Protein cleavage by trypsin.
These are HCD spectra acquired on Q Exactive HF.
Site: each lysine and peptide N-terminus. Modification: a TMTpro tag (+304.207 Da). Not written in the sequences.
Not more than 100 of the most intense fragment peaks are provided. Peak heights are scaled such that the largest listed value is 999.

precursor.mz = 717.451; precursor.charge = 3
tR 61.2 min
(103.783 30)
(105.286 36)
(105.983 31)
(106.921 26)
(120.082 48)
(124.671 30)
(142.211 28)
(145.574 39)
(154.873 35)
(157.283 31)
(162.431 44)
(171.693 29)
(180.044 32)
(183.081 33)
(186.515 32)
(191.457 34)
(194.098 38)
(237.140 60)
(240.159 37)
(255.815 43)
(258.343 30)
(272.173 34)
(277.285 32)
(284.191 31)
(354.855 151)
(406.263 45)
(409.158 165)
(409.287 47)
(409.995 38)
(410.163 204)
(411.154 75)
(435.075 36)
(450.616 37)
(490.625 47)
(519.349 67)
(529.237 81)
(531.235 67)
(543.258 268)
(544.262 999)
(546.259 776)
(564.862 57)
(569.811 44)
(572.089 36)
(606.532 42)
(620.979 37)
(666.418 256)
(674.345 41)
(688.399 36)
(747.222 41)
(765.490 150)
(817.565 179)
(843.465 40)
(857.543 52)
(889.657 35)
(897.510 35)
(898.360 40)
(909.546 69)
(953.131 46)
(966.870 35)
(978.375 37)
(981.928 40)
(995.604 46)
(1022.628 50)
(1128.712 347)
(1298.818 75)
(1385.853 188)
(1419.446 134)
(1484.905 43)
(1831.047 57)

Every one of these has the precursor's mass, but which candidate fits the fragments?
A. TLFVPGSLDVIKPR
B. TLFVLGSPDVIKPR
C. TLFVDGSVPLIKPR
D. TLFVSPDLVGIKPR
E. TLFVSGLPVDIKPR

Chosen: E (TLFVSGLPVDIKPR). Compare the matched b and y ions: 9 for A, 12 for B, 9 for C, 10 for D and 14 for E.

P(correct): 0.99
Ions assigned:
120.082 → immonium F
272.173 → y2
406.263 → b1
409.287 → y4^2+
519.349 → b2
564.862 → y7^2+
666.418 → b3
765.490 → b4
817.565 → y4
857.543 → int(PVDIK)
909.546 → b6
1022.628 → b7
1128.712 → y7
1298.818 → y9
1385.853 → y10
1484.905 → y11